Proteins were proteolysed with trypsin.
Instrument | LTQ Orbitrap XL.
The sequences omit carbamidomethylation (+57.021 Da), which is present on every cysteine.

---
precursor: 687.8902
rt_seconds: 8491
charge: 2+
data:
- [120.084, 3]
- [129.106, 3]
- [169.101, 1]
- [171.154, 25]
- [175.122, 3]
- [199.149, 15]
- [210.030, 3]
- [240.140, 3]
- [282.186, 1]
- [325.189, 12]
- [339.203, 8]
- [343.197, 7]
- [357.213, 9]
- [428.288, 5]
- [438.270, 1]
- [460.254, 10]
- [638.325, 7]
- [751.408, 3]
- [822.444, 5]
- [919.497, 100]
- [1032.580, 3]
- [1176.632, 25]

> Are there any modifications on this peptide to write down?
No, there is none to report.

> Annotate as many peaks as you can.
[(638.325, "y6"), (751.408, "y7 +I"), (822.444, "y8 +A"), (919.497, "y9 +P"), (460.254, "y9 2+"), (1032.580, "y10 +L"), (1176.632, "y12 +GS"), (343.197, "b4"), (325.189, "b4-H2O"), (438.270, "b5-H2O"), (357.213, "int(VGSL)")]

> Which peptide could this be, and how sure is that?
VVGSLPAISYAAAR [high, 99%]